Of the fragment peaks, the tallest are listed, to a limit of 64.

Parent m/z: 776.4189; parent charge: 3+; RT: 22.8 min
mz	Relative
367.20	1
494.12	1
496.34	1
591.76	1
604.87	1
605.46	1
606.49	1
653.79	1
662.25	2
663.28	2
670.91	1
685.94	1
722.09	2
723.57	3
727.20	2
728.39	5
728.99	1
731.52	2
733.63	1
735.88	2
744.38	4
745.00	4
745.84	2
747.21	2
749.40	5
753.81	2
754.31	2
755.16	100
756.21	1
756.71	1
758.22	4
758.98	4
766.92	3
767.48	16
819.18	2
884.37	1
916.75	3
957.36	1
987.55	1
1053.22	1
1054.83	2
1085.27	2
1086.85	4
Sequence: [TMT6plex]-HEARPHPQASPAPAM[Oxidation]QK[TMT6plex]
Confidence in the match: 0.99
Calculated monoisotopic mass: 2326.2370 Da; Mass error: -0.9 ppm; Matched intensity: 54%; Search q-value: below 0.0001; Protein match: Protein bassoon (Bsn, O88737); Protein's organism: Mus musculus
Fragment matches:
- 754.31: y12 2+
- 916.75: y15 2+
- 723.57: b4
- 755.16: b12 2+

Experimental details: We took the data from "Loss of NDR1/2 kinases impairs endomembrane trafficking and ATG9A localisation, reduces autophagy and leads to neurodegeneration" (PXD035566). This sample is of Mus musculus origin. Sample conditions: strain: C57BL/6J background; material: hippocampus; time: postnatal day 20; extract: total proteome (phospho-enrichment flow-through), high-pH reversed-phase fraction; tmt mix: 5 control and 5 Ndr1/2 double knockout hippocampi; fraction: high-pH fraction 4. Digestion enzyme: trypsin. Peptides were fragmented with CID and the spectra were recorded on Orbitrap Eclipse. Fragment tolerance: 0.5 m/z.